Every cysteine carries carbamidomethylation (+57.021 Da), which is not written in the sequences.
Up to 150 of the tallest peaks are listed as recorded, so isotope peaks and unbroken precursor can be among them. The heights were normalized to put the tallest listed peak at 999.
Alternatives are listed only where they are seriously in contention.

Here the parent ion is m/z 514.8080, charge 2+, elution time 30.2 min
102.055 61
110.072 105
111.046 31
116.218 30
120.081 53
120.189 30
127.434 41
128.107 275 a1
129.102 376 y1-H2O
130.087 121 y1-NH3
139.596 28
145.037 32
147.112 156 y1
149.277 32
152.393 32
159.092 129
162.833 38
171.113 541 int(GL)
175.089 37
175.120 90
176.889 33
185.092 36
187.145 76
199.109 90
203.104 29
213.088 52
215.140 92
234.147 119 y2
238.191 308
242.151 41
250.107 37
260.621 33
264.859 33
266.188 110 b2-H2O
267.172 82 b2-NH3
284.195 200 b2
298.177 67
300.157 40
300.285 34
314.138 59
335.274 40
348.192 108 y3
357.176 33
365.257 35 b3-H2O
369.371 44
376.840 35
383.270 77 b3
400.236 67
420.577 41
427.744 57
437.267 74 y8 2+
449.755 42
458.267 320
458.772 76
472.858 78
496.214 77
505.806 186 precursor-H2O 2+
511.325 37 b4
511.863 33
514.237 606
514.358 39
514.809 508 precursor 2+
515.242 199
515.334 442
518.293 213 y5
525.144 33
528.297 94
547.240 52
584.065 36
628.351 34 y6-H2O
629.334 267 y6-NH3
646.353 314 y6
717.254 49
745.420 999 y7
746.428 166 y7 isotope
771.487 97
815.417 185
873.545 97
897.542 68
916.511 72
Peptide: (ac)-IKVQGLNSK (confidence 99%)
Modifications: acetylation on the N-terminus
Molecular formula: C45H81N13O14
Share of listed intensity explained: 51%
Backbone bonds with an ion: 7 of 8
Source protein: Filamin-C (FLNC, Q14315)
Location: 969-977
Stretches of unproven order: G5-L6

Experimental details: In terms of species, the sample is from Homo sapiens. Proteolysis was carried out with trypsin. Ion dissociation was performed by HCD.